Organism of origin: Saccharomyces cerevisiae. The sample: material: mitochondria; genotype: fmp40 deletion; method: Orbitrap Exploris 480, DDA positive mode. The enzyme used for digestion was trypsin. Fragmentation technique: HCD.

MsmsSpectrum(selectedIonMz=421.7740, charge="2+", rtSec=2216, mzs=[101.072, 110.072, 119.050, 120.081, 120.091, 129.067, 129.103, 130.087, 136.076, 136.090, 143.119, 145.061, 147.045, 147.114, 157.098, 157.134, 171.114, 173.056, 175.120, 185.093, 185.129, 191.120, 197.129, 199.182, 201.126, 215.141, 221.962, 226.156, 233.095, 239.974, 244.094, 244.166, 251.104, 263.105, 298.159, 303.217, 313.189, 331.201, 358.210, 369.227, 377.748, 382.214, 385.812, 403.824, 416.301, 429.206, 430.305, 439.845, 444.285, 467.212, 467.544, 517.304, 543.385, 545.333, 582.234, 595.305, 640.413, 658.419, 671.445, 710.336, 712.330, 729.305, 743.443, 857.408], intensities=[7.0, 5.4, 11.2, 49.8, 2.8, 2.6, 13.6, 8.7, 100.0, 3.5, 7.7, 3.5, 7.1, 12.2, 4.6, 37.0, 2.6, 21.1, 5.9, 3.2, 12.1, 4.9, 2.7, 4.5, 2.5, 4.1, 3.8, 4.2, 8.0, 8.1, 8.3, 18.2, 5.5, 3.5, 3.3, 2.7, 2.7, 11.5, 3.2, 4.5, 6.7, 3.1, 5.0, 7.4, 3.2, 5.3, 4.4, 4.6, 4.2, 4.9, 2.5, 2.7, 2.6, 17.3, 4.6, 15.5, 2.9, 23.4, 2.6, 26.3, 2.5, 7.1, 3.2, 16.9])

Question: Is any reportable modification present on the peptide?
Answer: None to report.

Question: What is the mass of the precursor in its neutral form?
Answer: Taking the proton mass 1.00728 off the m/z and then multiplying by 2 gives 841.533 Da.

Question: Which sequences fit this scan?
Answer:
- ALITLSPK (secure, 99%)

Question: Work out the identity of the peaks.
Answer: 129.103 y1-H2O+, 130.087 y1-NH3+, 147.114 y1+, 157.134 a2+, 185.129 b2+, 226.156 y2-H2O+, 244.166 y2+, 313.189 y3-H2O+, 331.201 y3+, 444.285 y4+, 545.333 y5+, 640.413 y6-H2O+, 658.419 y6+

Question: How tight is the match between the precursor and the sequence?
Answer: m/z calculated: 421.7709. Resulting error: +7.3 ppm.